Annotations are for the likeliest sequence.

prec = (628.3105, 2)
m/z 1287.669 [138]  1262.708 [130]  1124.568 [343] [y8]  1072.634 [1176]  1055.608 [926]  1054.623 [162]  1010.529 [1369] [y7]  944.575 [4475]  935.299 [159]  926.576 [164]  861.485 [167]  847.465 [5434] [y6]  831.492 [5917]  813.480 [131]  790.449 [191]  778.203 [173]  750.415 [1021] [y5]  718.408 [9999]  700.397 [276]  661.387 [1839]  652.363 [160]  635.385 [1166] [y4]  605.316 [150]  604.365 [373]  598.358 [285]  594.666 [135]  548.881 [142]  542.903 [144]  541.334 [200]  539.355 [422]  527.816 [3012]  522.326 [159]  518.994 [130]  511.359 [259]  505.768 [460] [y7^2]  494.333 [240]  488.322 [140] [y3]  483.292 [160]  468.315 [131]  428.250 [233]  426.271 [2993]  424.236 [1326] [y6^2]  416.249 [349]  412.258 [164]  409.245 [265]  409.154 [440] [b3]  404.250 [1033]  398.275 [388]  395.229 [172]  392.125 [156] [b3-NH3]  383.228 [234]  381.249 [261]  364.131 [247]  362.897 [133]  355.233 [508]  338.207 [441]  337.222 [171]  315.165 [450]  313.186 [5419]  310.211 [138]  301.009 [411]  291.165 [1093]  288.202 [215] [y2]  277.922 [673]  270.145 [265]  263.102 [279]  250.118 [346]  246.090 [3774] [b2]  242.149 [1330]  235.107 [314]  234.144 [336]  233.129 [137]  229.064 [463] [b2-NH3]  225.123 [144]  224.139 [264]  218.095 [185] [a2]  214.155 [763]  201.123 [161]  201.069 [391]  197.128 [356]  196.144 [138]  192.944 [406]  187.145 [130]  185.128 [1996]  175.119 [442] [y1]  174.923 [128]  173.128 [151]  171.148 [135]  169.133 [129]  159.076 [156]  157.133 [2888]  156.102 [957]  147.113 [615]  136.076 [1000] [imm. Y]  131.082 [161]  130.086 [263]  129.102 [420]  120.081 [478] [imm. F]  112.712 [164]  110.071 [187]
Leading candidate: MNYPDFK(+72.02)LR
Conf.: 0.90
Theoretical neutral mass: 1254.6067 Da
Error: -0.2 ppm
Protein: Myosin heavy chain, muscle isoform X5 (LOC113201709, A0A9C6XQK9)
Position in protein: 721-729
Order not shown by the fragments: none

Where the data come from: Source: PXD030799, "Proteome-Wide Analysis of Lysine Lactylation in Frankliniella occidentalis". Origin (species): Frankliniella sp. BIOUG14947-G11. The sample: material: whole insect; extract: anti-lactyllysine immunoaffinity enrichment. Proteins were digested with trypsin. How were the spectra acquired? On Q Exactive HF, using HCD.